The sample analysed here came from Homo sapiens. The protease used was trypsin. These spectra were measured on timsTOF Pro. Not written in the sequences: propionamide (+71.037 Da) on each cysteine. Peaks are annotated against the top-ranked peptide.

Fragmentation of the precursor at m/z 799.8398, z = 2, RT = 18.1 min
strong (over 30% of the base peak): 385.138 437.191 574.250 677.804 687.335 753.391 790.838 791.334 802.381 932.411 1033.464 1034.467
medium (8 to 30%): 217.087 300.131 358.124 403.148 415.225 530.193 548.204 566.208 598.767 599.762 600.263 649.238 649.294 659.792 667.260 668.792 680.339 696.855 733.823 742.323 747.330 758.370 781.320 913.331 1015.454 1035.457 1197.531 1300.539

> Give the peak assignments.
300.131 y3 +SGH, 437.191 y4 +H, 574.250 y5 +H, 687.335 y6 +L, 758.370 y7 +A, 932.411 y8 +C, 1033.464 y9 +T, 598.767 y10++ +Y, 649.294 y11++ +T, 677.804 y12++ +G, 742.323 y13++ +E, 403.148 b4, 566.208 b5 +Y, 667.260 b6 +T, 1015.454 y9-H2O, 668.792 y12-H2O++, 385.138 b4-H2O, 548.204 b5-H2O, 790.838 precursor-H2O++, 791.334 precursor-NH3++, 1034.467 y9 13C

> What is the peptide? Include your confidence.
- DEGTYTCALHHSGH 99%

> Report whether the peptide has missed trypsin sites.
No site was missed.